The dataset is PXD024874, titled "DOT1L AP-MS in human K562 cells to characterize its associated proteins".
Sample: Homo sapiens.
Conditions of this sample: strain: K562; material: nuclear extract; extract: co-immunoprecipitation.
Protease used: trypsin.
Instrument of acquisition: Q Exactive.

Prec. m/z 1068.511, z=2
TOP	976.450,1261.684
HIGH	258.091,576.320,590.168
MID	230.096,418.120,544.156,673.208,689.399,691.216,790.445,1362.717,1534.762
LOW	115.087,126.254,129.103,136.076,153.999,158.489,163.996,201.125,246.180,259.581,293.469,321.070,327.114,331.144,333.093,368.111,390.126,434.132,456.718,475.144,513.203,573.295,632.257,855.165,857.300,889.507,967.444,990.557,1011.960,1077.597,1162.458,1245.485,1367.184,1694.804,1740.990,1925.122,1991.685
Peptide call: LAPC(cam)C(cam)GDTPSSTVTLGC(cam)LVK
Estimated probability: 99%
Order not shown by the fragments: P3-C4, G6-D7, P9-S10, G16-L18, V19-K20
Ion assignments: y1-H2O (129.103), PC(cam)-CO internal (230.096), y2 (246.180), PC(cam) internal (258.091), C(cam)C(cam) internal (321.070), LGC(cam) internal (331.144), PC(cam)C(cam) internal (418.120), C(cam)GDT internal (434.132), PC(cam)C(cam)G internal (475.144), y5 (576.320), PC(cam)C(cam)GD internal (590.168), y6 (689.399), PC(cam)C(cam)GDT internal (691.216), y7 (790.445), y8 (889.507), y18-H2O++ (967.444), y18++ (976.450), y9 (990.557), y19++ (1011.960), y10 (1077.597), y12 (1261.684), y13 (1362.717), y15 (1534.762), y16 (1694.804)